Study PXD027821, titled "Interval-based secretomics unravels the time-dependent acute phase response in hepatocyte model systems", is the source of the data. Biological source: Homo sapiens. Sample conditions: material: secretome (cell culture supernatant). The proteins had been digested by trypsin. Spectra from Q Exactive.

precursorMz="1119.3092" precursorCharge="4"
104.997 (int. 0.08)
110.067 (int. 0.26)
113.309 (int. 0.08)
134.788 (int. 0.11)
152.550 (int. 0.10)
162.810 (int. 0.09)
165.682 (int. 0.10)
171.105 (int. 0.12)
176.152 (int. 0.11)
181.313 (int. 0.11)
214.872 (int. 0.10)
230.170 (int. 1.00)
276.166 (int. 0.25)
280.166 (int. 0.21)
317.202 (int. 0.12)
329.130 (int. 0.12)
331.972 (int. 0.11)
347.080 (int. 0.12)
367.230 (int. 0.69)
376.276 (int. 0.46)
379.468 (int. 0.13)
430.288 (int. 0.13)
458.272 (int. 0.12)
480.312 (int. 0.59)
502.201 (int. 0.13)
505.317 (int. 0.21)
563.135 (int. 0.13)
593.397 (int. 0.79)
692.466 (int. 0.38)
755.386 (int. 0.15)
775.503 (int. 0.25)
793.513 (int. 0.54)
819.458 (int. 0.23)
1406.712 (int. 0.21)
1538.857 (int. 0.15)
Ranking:
* [+229.1629]-HLIVTPSGC[+57.0215]GEQNM[+15.9949]IGM[+15.9949]TPTVIAVHYLDETEQWEK[+229.1629] 0.90
Mods: a TMT 6/10/11-plex tag on the N-terminus, carbamidomethylation on C9, oxidation on M14, oxidation on M17 and a TMT 6/10/11-plex tag on K35; Elemental formula: C190[13C]8H311N47[15N]2O62S3; Calculated monoisotopic mass: 4473.2060 Da; Precursor error: +0.4 ppm; Cleavages seen: 9 of 34; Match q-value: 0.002; Neutral mass: 4473.208 Da
Labelled peaks: 230.170: cleaved tag | 367.230: b1 | 376.276: y1 | 480.312: b2 | 505.317: y2 | 593.397: b3 | 692.466: b4 | 775.503: b5-H2O | 793.513: b5 | 819.458: y4 | 1406.712: y9